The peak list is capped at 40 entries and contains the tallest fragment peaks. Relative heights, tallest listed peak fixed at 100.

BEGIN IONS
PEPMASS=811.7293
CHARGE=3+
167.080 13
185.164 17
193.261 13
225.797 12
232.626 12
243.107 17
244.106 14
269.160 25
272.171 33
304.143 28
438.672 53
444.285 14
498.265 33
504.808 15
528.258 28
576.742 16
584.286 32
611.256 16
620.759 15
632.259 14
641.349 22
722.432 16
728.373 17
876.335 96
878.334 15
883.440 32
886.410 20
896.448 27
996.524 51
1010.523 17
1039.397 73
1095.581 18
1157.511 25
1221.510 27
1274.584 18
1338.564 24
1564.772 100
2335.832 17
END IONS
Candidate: RM[Oxidation]PC[Carbamidomethyl]AEDYLSVVLNQLC[Carbamidomethyl]VLH
Confidence: highly likely
Mods: oxidation on M2, carbamidomethylation on C4 and carbamidomethylation on C17
Theoretical neutral mass: 2432.1651 Da
Bond coverage: 11 of 19
Measured neutral mass: 2432.166 Da
Order not fixed by the main ion series: R1-M2, P3-A5, E6-D7, S10-V11, N14-Q15, C17-V18, L19-H20
Annotation:
- y2, 269.160
- y4, 528.258
- y5, 641.349
- y7, 883.440
- y8, 996.524
- y9, 1095.581
- b2, 304.143
- b5, 632.259
- b7, 876.335
- b7²⁺, 438.672
- b8, 1039.397
- b9²⁺, 576.742
- b11, 1338.564
- b10-H2O, 1221.510
- b10-H2O²⁺, 611.256
- b11-CH4SO, 1274.584
- internal NQ, 243.107

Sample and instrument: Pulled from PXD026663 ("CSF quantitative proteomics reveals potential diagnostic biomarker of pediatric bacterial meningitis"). The sample originates from Homo sapiens. Sample conditions: material: cerebrospinal fluid. The proteins were cleaved with trypsin. Instrument | Q Exactive. Fragment m/z values are singly charged equivalents where a charge could be assigned, and as recorded otherwise.